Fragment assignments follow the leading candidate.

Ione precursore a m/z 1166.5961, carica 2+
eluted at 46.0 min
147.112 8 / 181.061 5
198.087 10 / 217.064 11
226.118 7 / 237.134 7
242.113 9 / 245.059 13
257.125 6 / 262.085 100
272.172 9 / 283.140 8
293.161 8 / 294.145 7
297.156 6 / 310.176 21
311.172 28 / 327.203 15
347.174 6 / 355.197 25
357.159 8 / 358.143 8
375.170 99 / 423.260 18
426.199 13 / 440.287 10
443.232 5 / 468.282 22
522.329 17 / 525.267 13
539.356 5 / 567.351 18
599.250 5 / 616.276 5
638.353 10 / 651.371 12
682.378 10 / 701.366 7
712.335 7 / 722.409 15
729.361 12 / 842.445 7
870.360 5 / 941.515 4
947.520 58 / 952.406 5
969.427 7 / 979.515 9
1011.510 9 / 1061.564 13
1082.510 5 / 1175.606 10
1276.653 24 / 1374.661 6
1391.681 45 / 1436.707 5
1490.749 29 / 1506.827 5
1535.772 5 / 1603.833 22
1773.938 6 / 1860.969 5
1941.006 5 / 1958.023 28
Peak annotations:
147.112 → y1+ +K
310.176 → y2+ +Y
423.260 → y3+ +L
522.329 → y4+ +V
651.371 → y5+ +E
722.409 → y6+ +A
947.520 → y8+ +PQ
1061.564 → y9+ +N
1175.606 → y10+ +N
1276.653 → y11+ +T
1391.681 → y12+ +D
1490.749 → y13+ +V
1603.833 → y14+ +L
1773.938 → y16+ +GL
1860.969 → y17+ +S
1958.023 → y18+ +P
979.515 → y18++
262.085 → b2+ +M[+15.9949]N
375.170 → b3+ +L
616.276 → b6+ +PSG
729.361 → b7+ +L
842.445 → b8+ +L
941.515 → b9+ +V
1374.661 → y12-NH3+
1941.006 → y18-NH3+
198.087 → b2-CH4SO+
245.059 → b2-NH3+
311.172 → b3-CH4SO+
357.159 → b3-H2O+
358.143 → b3-NH3+
599.250 → b6-NH3+
712.335 → b7-NH3+
347.174 → a3+
701.366 → a7+
226.118 → internal-PQ
242.113 → internal-PSG
297.156 → internal-PQA
355.197 → internal-LPSG
426.199 → internal-PQAE
468.282 → internal-PSGLL
525.267 → internal-PQAEV
567.351 → internal-PSGLLV
638.353 → internal-PQAEVL
First choice: M[+15.9949]NLPSGLLVDTNNPQAEVLYK - high, 99%
Modified residues: oxidation on M1
Monoisotopic mass: 2331.1780 Da
Explained intensity: 84%
Backbone bonds with an ion: 18 of 20
Measured neutral mass: 2331.178 Da
Order not fixed by the main ion series: M1-N2, P14-Q15

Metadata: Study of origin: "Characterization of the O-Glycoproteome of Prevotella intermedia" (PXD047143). Source species: Prevotella intermedia ATCC 25611 = DSM 20706. Digestion of the proteins employed trypsin. Precursors were fragmented using HCD; instrument: Orbitrap Fusion Lumos.